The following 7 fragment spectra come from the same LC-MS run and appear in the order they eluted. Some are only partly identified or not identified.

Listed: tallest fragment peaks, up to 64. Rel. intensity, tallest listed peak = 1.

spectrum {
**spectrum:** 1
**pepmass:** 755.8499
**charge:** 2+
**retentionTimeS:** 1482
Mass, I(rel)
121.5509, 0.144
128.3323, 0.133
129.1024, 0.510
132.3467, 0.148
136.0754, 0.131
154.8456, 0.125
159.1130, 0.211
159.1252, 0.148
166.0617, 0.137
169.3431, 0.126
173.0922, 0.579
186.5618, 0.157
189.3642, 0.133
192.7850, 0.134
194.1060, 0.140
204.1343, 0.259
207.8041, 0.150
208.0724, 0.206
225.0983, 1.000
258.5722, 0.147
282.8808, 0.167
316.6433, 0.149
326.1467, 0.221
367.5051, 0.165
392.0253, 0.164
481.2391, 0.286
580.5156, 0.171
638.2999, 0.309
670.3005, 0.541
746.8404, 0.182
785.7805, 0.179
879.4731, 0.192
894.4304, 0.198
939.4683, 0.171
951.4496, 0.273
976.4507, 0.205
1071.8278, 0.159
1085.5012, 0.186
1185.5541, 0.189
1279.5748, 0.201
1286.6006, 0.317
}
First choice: SHTSFGPTGSAGGYGK (highly likely)
Calculated monoisotopic mass: 1509.6848 Da; Mass error: +0.3 ppm; Backbone bonds with an ion: 6 of 15; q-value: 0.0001; Neutral mass: 1509.685 Da
Fragment assignments:
129.1024	y1-H2O
136.0754	Y immonium
204.1343	y2
225.0983	b2
326.1467	b3
481.2391	y5
746.8404	parent-H2O++
894.4304	y10
951.4496	y11
1185.5541	y13
1286.6006	y14

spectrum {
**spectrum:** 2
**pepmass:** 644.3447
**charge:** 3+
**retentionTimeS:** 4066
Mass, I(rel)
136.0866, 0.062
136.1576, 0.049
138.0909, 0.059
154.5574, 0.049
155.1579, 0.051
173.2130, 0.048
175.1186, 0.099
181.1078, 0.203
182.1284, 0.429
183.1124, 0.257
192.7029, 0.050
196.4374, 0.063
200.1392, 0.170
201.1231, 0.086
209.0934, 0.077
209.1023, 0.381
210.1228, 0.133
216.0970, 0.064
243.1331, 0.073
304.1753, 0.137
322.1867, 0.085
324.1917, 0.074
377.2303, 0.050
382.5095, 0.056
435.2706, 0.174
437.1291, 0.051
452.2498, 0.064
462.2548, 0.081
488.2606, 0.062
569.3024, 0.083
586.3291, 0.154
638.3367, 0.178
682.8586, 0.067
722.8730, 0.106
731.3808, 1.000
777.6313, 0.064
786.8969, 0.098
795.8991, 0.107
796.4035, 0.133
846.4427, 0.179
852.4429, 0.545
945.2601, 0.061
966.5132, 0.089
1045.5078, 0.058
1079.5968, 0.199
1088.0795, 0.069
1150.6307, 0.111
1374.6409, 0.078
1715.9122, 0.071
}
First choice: QVLEPSFRQPYPNVTR (highly likely)
Calculated monoisotopic mass: 1930.0061 Da; Mass error: +3.2 ppm; Backbone bonds with an ion: 7 of 15; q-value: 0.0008; Neutral mass: 1930.012 Da
Fragment assignments:
175.1186	y1
183.1124	internal VT-H2O
200.1392	a2
201.1231	internal VT
210.1228	b2-H2O
243.1331	internal LE
304.1753	internal FR
324.1917	b3-NH3
452.2498	b4-H2O
488.2606	internal PSFR
569.3024	y5-NH3
586.3291	y5
638.3367	parent-H2O+++
682.8586	y11++
722.8730	y12-NH3++
731.3808	y12++
786.8969	y13-H2O++
795.8991	y13++
796.4035	y13++ iso1
846.4427	y7
852.4429	y14++

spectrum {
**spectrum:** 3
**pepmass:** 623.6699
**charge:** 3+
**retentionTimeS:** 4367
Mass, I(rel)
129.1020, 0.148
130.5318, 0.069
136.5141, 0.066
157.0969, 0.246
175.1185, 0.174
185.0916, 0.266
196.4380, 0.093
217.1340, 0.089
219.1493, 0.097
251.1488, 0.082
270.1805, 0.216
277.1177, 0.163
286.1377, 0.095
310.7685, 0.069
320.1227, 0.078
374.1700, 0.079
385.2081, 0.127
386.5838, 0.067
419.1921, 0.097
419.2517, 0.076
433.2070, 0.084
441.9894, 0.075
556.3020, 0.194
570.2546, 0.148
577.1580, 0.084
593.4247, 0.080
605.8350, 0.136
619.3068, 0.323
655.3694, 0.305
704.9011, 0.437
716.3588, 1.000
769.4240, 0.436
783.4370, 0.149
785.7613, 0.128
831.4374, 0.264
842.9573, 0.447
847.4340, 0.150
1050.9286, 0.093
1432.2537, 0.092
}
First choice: SPFEVVVGREAGPQQIR (highly likely)
Calculated monoisotopic mass: 1867.9904 Da; Mass error: -1.4 ppm; Backbone bonds with an ion: 7 of 16; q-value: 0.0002; Neutral mass: 1867.988 Da
Fragment assignments:
157.0969	a2
175.1185	y1
185.0916	b2
374.1700	internal PFE
556.3020	y10++
605.8350	y11++
655.3694	y12++
704.9011	y13++
769.4240	y7
842.9573	y15++

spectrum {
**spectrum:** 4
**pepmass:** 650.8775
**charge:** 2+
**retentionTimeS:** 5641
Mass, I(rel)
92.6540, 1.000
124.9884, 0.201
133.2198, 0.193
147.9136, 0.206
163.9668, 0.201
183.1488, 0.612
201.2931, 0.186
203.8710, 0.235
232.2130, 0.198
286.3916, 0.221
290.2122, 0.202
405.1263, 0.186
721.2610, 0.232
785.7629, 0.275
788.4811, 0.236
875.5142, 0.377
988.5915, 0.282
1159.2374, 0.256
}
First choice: SGAPISSLAGLSLK (about even)
Neutral mass: 1299.740 Da
Fragment assignments:
788.4811	y8
875.5142	y9
988.5915	y10

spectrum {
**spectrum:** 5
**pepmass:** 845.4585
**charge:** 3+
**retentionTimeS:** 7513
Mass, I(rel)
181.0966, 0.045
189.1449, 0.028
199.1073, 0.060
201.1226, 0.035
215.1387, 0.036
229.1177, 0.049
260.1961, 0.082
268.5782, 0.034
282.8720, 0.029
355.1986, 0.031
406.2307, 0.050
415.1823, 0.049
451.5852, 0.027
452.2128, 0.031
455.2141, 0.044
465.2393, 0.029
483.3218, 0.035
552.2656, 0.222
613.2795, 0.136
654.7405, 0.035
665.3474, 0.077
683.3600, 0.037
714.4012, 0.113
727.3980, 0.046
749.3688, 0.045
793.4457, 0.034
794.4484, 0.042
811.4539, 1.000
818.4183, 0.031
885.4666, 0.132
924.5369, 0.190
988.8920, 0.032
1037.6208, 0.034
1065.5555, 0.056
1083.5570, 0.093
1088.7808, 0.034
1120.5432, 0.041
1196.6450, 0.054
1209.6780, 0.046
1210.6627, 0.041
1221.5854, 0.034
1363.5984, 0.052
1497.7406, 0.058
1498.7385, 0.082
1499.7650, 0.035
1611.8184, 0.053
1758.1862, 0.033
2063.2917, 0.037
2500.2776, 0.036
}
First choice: LKGDVDVSAPTIEGDIIPPELDIK (highly likely)
Calculated monoisotopic mass: 2533.3527 Da; Mass error: +0.4 ppm; Backbone bonds with an ion: 10 of 23; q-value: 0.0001; Neutral mass: 2533.354 Da
Fragment assignments:
199.1073	b4-NH3++
201.1226	internal DI-CO
215.1387	internal TI
229.1177	internal DI
260.1961	y2
355.1986	b7-H2O++
406.2307	y7++
415.1823	internal IEGD
455.2141	internal PELD
552.2656	internal PPELD
613.2795	internal PTIEGD
665.3474	internal PPELDI
714.4012	y6
727.3980	b7
749.3688	b15++
793.4457	y7-H2O
811.4539	y7
885.4666	b9
924.5369	y8
1037.6208	y9
1065.5555	b11-H2O
1083.5570	b11
1196.6450	b12
1209.6780	y11
1497.7406	b15
1498.7385	b15 iso1

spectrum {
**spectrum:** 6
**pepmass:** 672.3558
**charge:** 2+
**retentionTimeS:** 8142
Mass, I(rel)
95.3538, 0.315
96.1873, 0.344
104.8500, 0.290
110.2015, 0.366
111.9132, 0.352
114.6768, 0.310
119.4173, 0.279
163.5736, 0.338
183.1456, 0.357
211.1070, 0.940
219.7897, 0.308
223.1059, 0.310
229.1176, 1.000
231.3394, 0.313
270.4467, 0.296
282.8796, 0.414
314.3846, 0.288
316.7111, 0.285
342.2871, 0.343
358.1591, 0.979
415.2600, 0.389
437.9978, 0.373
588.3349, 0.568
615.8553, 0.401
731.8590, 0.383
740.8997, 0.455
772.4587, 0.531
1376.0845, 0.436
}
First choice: (+42.01)-SVEVDALLQEAK (highly likely)
Calculated monoisotopic mass: 1342.6980 Da; Mass error: -0.7 ppm; Backbone bonds with an ion: 4 of 11; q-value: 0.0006; Neutral mass: 1342.697 Da
Fragment assignments:
211.1070	b2-H2O
229.1176	b2
358.1591	b3
588.3349	y5
772.4587	y7

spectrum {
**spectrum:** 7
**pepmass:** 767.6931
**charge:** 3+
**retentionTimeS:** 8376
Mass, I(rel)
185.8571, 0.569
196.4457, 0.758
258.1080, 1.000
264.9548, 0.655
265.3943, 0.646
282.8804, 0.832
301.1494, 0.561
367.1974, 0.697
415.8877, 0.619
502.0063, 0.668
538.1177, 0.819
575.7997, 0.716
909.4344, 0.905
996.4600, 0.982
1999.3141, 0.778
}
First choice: AADFWGTNSEILSGLDQEYGK (about even)
Neutral mass: 2300.057 Da
Fragment assignments:
258.1080	b3
367.1974	y3
909.4344	y8
996.4600	y9

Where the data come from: The sample analysed here came from Sparus aurata. Sample conditions: material: skin mucus; treatment: hypoxia. The protease used was trypsin. Acquisition was done on Q Exactive.